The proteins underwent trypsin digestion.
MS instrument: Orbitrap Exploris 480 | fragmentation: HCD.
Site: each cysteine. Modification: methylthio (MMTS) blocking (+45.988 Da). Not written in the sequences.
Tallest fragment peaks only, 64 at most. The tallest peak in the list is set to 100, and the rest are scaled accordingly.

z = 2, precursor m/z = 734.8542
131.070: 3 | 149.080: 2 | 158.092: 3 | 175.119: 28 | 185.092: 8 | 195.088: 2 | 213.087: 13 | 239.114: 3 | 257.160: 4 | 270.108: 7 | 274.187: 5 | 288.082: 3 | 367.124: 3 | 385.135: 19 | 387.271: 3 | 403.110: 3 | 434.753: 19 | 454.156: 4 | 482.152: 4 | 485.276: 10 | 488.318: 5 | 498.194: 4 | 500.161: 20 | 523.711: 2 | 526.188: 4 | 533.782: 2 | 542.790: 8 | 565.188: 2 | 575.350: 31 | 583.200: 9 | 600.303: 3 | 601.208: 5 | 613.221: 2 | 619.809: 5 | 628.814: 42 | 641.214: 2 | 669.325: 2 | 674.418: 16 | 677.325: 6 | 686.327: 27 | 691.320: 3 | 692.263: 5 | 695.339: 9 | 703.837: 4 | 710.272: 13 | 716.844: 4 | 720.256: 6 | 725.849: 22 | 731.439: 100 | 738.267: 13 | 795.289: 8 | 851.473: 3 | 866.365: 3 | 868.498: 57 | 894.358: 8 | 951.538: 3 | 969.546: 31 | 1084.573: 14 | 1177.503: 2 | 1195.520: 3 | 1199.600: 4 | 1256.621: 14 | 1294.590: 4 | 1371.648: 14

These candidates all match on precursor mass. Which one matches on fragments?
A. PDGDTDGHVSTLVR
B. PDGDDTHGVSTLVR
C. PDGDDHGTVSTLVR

Candidate B: PDGDDTHGVSTLVR. Matched ions (b and y): 24 for A, 29 for B and 24 for C.

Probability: 99%
Peak identities: {"731.439": "y7", "868.498": "y8", "628.814": "y12²⁺", "969.546": "y9", "575.350": "y5", "175.119": "y1", "686.327": "y13²⁺", "725.849": "prec-H2O²⁺", "500.161": "b5", "385.135": "b4", "434.753": "y8²⁺", "674.418": "y6", "1371.648": "y13", "1084.573": "y10", "1256.621": "y12", "738.267": "b7", "213.087": "b2", "710.272": "a7", "485.276": "y9²⁺", "583.200": "b6-H2O", "795.289": "b8", "185.092": "a2", "542.790": "y10²⁺", "894.358": "b9", "270.108": "b3", "720.256": "b7-H2O", "677.325": "y13-H2O²⁺", "488.318": "y4", "619.809": "y12-H2O²⁺", "274.187": "y2", "601.208": "b6", "1199.600": "y11", "482.152": "b5-H2O", "257.160": "y2-NH3", "1294.590": "b13", "600.303": "y11²⁺", "1195.520": "b12", "387.271": "y3", "288.082": "int(DGD)", "239.114": "int(TH)", "866.365": "a9", "403.110": "int(DGDD)", "851.473": "y8-NH3", "158.092": "y1-NH3", "367.124": "b4-H2O", "951.538": "y9-H2O", "195.088": "int(HG)", "1177.503": "b12-H2O", "533.782": "y10-H2O²⁺"}